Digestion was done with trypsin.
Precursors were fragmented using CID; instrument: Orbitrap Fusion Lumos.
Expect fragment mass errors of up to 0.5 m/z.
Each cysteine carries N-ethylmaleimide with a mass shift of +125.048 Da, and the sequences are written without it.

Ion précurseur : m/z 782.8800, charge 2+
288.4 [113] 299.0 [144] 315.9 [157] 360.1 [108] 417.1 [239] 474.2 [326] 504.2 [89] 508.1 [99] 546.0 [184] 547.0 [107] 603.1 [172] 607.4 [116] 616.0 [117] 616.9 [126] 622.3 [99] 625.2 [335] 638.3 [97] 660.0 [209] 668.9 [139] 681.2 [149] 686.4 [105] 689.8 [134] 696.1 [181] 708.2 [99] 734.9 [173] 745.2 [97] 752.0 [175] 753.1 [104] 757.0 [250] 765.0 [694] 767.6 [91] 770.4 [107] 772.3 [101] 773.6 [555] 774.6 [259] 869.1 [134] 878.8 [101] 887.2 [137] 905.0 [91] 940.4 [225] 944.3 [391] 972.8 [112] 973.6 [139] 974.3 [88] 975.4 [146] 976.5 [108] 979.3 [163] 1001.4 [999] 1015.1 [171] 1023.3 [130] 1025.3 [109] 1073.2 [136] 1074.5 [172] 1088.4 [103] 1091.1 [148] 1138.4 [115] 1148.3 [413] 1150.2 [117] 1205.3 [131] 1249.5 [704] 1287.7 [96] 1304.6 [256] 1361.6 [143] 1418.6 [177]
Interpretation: WETFGGINWNVNK (prob. 99%)
Elemental formula: C73H101N19O20 | Mass error: -1.0 ppm | Bond coverage: 9 of 12 | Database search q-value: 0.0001 | Observed mass: 1563.745 Da | Residues whose order the peaks leave open: G6-W9
Peaks accounted for:
288.4 [113][n/a] 299.0 [144][n/a] 315.9 [157][b2] 360.1 [108][y3] 417.1 [239][b3] 474.2 [326][y4] 504.2 [89][n/a] 508.1 [99][n/a] 546.0 [184][n/a] 547.0 [107][n/a] 603.1 [172][b5-H2O] 607.4 [116][n/a] 616.0 [117][n/a] 616.9 [126][n/a] 622.3 [99][n/a] 625.2 [335][y11++] 638.3 [97][n/a] 660.0 [209][n/a] 668.9 [139][n/a] 681.2 [149][n/a] 686.4 [105][n/a] 689.8 [134][y12++] 696.1 [181][n/a] 708.2 [99][n/a] 734.9 [173][n/a] 745.2 [97][n/a] 752.0 [175][n/a] 753.1 [104][n/a] 757.0 [250][n/a] 765.0 [694][n/a] 767.6 [91][n/a] 770.4 [107][n/a] 772.3 [101][n/a] 773.6 [555][p-H2O++] 774.6 [259][n/a] 869.1 [134][n/a] 878.8 [101][n/a] 887.2 [137][b8-H2O or y7] 905.0 [91][n/a] 940.4 [225][n/a] 944.3 [391][y8] 972.8 [112][n/a] 973.6 [139][n/a] 974.3 [88][n/a] 975.4 [146][n/a] 976.5 [108][n/a] 979.3 [163][n/a] 1001.4 [999][y9] 1015.1 [171][n/a] 1023.3 [130][n/a] 1025.3 [109][n/a] 1073.2 [136][n/a] 1074.5 [172][n/a] 1088.4 [103][n/a] 1091.1 [148][n/a] 1138.4 [115][n/a] 1148.3 [413][y10] 1150.2 [117][n/a] 1205.3 [131][b10] 1249.5 [704][y11] 1287.7 [96][n/a] 1304.6 [256][b11] 1361.6 [143][y12-NH3] 1418.6 [177][b12]